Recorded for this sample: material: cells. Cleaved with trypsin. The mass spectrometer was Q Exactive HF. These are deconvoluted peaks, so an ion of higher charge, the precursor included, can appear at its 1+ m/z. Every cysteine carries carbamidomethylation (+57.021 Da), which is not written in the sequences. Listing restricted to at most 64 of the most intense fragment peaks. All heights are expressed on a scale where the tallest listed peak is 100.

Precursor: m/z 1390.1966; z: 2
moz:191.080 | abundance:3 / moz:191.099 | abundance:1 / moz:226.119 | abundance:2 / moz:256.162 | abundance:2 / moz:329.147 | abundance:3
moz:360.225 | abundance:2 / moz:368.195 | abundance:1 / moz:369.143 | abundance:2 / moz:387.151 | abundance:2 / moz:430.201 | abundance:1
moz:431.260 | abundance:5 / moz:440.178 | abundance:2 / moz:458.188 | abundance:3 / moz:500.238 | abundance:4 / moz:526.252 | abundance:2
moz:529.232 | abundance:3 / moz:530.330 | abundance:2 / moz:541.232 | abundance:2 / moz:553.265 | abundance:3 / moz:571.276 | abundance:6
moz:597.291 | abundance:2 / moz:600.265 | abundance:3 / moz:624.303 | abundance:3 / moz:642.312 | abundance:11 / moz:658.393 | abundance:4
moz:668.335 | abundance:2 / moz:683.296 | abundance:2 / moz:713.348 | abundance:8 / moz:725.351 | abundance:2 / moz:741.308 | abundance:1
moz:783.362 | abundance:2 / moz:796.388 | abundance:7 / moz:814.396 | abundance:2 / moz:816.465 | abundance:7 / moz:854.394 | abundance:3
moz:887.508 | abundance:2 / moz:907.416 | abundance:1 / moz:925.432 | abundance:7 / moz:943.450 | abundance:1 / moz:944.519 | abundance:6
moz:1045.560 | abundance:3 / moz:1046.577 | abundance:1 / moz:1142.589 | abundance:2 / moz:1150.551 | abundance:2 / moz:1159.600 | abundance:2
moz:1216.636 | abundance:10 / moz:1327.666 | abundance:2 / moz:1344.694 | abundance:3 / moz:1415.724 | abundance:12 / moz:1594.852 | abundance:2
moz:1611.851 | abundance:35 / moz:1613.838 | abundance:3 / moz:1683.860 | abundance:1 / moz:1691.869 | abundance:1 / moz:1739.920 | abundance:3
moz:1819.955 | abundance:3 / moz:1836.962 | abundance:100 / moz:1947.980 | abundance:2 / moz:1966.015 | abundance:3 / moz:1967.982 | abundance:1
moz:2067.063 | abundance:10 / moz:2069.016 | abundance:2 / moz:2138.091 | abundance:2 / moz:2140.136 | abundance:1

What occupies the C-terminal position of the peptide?
It is lysine (K).

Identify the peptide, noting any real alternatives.
AAIEDAAATEPGAPVAQGNTGAGTGAVAGGVK
Match confidence: almost certain, 99%

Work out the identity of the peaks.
{"1836.962": "y22", "1611.851": "y19", "1415.724": "y17", "642.312": "b7", "2067.063": "y24", "1216.636": "y15", "713.348": "b8", "816.465": "y10", "925.432": "b10-H2O", "796.388": "b9-H2O", "944.519": "y12", "571.276": "b6", "431.260": "y5", "500.238": "b5", "658.393": "y8", "1045.560": "y13", "1344.694": "y16", "1739.920": "y21", "1819.955": "y22-NH3", "553.265": "b6-H2O", "1966.015": "y23", "329.147": "internal DAAA", "624.303": "b7-H2O", "1327.666": "y16-NH3", "2138.091": "y25", "360.225": "y4", "887.508": "y11", "256.162": "b3", "1159.600": "y14", "1150.551": "b13-H2O", "226.119": "internal PGA", "1947.980": "y23-H2O", "530.330": "y6", "387.151": "internal EDAA", "1142.589": "y14-NH3", "814.396": "b9", "943.450": "b10"}

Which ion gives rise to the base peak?
It is y22 at m/z 1836.962: the last 22 residues (PGAPVAQGNTGAGTGAVAGGVK), charge 1+.